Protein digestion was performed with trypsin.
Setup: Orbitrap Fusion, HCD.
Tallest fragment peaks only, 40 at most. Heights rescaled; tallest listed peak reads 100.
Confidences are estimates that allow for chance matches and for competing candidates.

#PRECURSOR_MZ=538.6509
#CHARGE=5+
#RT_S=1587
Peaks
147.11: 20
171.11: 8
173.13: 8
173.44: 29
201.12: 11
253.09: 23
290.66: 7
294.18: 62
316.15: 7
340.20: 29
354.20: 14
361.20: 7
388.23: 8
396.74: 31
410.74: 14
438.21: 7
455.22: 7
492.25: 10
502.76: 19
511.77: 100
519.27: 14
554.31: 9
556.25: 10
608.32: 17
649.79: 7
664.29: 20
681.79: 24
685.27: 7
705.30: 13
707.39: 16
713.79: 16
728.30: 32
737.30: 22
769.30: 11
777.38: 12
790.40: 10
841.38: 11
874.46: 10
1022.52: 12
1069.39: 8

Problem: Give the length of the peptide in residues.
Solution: The peptide has 24 residues.

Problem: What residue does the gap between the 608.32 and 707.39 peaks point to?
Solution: The gap equals 99.07 and corresponds to valine (V), which has a residue mass of 99.07.

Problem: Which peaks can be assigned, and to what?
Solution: 147.11 y1 +K, 294.18 y2 +F, 556.25 y4 +M(+15.99)D, 728.30 y6 +GD, 841.38 y7 +L, 685.27 y11^2, 713.79 y12^2 +G, 253.09 b2 +HD, 438.21 b4 +GK, 608.32 b6 +VA, 707.39 b7 +V, 354.20 b7^2, 410.74 b8^2 +L, 1022.52 b10 +SD, 511.77 b10^2, 664.29 y6-CH4SO, 777.38 y7-CH4SO, 681.79 y12-CH4SO^2, 769.30 y13-NH3^2, 519.27 b5-H2O, 502.76 b10-H2O^2, 171.11 int. VA, 173.13 int. LS-CO, 201.12 int. LS, 316.15 int. LSD

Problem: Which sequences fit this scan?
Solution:
#1 HDGKVAVLSDIQGM(+15.99)EDHLGDM(+15.99)DFK [0.99]